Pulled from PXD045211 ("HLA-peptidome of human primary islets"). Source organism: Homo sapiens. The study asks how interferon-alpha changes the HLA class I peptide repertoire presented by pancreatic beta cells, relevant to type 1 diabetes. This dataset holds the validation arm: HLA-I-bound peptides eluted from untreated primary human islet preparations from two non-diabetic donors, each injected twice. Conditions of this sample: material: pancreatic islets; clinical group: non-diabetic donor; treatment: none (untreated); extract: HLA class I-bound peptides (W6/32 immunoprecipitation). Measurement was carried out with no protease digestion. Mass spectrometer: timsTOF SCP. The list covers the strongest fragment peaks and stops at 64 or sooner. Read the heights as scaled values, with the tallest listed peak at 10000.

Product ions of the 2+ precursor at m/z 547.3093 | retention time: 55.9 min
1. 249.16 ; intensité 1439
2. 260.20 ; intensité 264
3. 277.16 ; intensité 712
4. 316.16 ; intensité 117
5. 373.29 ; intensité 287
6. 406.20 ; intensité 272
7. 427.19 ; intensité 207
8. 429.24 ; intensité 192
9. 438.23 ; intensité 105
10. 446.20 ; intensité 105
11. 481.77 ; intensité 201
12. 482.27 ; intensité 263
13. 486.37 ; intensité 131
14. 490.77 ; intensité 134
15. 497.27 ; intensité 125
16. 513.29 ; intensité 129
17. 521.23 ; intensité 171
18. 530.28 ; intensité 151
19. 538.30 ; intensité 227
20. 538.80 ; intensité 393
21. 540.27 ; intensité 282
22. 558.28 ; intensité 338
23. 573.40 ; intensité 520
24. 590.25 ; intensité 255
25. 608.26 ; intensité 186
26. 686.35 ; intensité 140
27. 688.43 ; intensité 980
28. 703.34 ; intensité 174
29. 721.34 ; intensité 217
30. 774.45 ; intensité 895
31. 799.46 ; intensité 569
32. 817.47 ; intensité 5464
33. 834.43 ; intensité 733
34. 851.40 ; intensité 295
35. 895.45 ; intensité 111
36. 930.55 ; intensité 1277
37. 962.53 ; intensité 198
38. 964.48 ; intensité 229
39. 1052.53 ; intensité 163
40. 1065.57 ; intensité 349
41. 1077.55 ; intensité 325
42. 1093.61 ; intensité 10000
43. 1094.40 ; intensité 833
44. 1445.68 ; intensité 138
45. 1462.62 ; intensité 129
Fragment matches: 260.20 y2; 373.29 y3; 486.37 y4; 573.40 y5; 688.43 y6; 817.47 y7; 930.55 y8; 277.16 b2; 406.20 b3; 521.23 b4; 608.26 b5; 721.34 b6; 834.43 b7; 962.53 b8; 481.77 b8^2; 799.46 y7-H2O; 590.25 b5-H2O; 703.34 b6-H2O; 249.16 a2; 538.30 parent-H2O^2; 538.80 parent-NH3^2; 1093.61 parent; 429.24 int(DSLL)
Best match: YLEDSLLKI - confident, 99%
Mods: none
Calculated mass: 1092.6067 Da
Precursor mass error: -2.4 ppm
Explained intensity: 82%
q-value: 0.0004
Species: Homo sapiens